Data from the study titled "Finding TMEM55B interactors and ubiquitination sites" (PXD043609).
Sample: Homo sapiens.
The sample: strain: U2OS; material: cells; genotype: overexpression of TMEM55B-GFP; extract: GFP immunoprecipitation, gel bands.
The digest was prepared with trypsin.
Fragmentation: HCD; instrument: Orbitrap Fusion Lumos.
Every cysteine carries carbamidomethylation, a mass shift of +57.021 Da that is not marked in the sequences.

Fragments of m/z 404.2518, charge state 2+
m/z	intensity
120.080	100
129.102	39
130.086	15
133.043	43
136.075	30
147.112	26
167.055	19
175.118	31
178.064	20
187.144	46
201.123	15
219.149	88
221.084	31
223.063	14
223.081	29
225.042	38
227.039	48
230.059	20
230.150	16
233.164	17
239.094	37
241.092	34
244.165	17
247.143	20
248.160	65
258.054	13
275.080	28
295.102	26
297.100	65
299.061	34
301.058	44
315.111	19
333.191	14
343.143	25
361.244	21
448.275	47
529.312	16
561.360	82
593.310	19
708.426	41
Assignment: VFISITK
Estimated probability: 0.99
Runners-up: -
Formula: C39H66N8O10 | Matched intensity: 41% | Backbone bonds with an ion: 6 of 6 | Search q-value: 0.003 | From protein: Ceramide synthase 5 (CERS5, Q8N5B7) | Order not shown by the fragments: none
Matched peaks: 120.080 -> imm(F); 129.102 -> y1-H2O; 130.086 -> y1-NH3; 147.112 -> y1; 219.149 -> a2; 230.150 -> y2-H2O; 247.143 -> b2; 248.160 -> y2; 361.244 -> y3; 448.275 -> y4; 561.360 -> y5; 708.426 -> y6